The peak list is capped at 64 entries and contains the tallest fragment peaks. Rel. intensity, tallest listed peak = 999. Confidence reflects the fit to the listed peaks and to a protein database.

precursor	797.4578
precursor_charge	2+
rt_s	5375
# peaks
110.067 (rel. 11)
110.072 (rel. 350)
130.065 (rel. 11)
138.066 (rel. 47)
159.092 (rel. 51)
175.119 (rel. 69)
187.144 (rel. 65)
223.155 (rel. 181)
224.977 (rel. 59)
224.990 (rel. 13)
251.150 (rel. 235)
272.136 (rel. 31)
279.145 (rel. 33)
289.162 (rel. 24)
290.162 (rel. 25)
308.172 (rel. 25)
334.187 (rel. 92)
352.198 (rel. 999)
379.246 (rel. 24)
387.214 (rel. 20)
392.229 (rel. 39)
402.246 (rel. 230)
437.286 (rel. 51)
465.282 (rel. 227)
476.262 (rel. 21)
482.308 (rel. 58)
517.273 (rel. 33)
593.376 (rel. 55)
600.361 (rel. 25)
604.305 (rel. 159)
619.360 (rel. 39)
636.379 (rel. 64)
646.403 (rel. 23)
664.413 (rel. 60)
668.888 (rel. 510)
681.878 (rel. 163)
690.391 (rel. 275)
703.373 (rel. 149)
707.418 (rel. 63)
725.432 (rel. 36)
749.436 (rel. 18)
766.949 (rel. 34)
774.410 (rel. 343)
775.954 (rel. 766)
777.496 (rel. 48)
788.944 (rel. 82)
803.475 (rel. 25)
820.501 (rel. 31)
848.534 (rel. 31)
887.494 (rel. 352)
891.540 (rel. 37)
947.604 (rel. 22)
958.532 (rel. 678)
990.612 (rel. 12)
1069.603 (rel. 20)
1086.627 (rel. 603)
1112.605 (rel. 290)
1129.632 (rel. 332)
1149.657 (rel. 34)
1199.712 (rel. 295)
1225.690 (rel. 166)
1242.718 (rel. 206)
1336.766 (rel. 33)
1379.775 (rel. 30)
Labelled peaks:
- y1+, 175.119
- y2+, 289.162
- y3+, 402.246
- y4+, 517.273
- y5+, 604.305
- y6+, 703.373
- y7+, 774.410
- y8+, 887.494
- y9+, 958.532
- y10+, 1129.632
- y11+, 1242.718
- y12+, 1379.775
- y12++, 690.391
- b3+, 352.198
- b4+, 465.282
- b5+, 636.379
- b6+, 707.418
- b7+, 820.501
- b8+, 891.540
- b9+, 990.612
- y2-NH3+, 272.136
- y10-NH3+, 1112.605
- y11-NH3+, 1225.690
- y12-NH3++, 681.878
- b3-H2O+, 334.187
- b5-NH3+, 619.360
- b7-NH3+, 803.475
- a2+, 187.144
- a4+, 437.286
- p-NH3++, 788.944
- internal LH-CO, 223.155
- internal LH, 251.150
- immonium H, 110.072
Candidate: TLHIK(+43.01)ALAVSDLNR
Conf.: good, 90%
Alternatives: none in contention
Molecular formula: C69H120N22O21
Theoretical neutral mass: 1592.8998 Da
Share of listed intensity explained: 67%
Backbone bonds with an ion: 12 of 13
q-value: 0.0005
Source protein: Pyruvate carboxylase, mitochondrial (PC, P11498)
Position in protein: 1057-1070
Protein's organism: Homo sapiens

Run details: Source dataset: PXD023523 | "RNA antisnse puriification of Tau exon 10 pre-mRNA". Source species: Homo sapiens. Recorded for this sample: strain: SH-SY5Y; material: cells; genotype: stably expressing Tau minigene; treatment: GAPDH mRNA probe pull-down (control); extract: RNA antisense purification after UV crosslinking. Digestion: trypsin. The mass spectrometer used was Q Exactive HF, with HCD as the fragmentation method.